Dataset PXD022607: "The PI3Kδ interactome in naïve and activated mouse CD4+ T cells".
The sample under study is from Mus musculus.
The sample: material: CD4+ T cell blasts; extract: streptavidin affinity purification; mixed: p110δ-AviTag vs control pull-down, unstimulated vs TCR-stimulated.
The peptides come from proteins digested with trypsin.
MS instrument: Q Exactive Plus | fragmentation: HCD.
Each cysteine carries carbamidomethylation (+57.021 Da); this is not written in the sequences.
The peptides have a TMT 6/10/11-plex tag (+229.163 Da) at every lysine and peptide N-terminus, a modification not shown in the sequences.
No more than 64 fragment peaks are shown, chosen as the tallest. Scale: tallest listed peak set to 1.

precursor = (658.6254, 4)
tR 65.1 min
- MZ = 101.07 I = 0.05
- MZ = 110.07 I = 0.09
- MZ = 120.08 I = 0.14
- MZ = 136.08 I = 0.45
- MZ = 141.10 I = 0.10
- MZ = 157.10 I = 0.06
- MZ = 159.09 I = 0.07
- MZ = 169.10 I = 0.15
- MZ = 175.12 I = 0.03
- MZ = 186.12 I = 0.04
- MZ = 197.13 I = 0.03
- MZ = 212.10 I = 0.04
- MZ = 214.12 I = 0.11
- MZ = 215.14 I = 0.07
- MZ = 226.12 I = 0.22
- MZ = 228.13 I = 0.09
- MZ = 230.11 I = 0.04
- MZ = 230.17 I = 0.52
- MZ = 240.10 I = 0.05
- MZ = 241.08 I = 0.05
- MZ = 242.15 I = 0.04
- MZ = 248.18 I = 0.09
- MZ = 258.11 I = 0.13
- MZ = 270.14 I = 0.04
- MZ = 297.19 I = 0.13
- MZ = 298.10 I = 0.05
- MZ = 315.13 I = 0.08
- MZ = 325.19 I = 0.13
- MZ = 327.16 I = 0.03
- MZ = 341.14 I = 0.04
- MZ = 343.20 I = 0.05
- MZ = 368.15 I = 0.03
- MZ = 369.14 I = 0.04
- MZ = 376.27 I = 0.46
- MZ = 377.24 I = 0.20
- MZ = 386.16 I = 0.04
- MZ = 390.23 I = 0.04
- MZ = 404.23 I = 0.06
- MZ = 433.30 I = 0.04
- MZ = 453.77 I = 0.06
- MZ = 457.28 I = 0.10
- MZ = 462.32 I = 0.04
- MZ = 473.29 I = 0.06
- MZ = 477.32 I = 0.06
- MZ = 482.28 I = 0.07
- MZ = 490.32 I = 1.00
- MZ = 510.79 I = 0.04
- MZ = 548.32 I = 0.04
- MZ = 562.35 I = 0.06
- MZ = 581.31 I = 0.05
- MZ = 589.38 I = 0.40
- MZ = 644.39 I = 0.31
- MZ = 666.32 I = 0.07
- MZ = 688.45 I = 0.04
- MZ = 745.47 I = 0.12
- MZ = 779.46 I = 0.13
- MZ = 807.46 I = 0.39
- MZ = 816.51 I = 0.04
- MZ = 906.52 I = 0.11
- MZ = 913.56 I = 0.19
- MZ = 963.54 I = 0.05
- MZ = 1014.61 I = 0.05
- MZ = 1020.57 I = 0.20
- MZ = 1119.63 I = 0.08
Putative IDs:
#1 FLPGYVGGVQEGAITPAGVVNK, high, 99%
Elemental formula: C116[13C]8H197N27[15N]2O33; Mass error: -4.3 ppm; Matched intensity: 84%; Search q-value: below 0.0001; From protein: 7-dehydrocholesterol reductase (Dhcr7, O88455); Precursor neutral mass: 2630.472 Da
Identified fragments: 376.27 [y1 +K], 589.38 [y3 +VN], 688.45 [y4 +V], 745.47 [y5 +G], 816.51 [y6 +A], 913.56 [y7 +P], 457.28 [y7++], 1014.61 [y8 +T], 377.24 [b1 +F], 490.32 [b2 +L], 644.39 [b4 +PG], 807.46 [b5 +Y], 906.52 [b6 +V], 963.54 [b7 +G], 1020.57 [b8 +G], 1119.63 [b9 +V], 473.29 [y2-NH3], 462.32 [a2], 779.46 [a5], 141.10 [int. PA-CO], 157.10 [int. VG], 169.10 [int. PA], 186.12 [int. VN-CO], 197.13 [int. IT-H2O], 214.12 [int. VN], 215.14 [int. IT], 226.12 [int. PAG], 228.13 [int. VQ], 230.11 [int. QE-CO], 240.10 [int. QE-H2O], 242.15 [int. GAI], 258.11 [int. QE], 270.14 [int. TPA], 315.13 [int. QEG], 325.19 [int. PAGV], 327.16 [int. TPAG], 343.20 [int. GAIT], 386.16 [int. QEGA], 101.07 [imm. Q], 120.08 [imm. F], 136.08 [imm. Y], 230.17 [cleaved tag]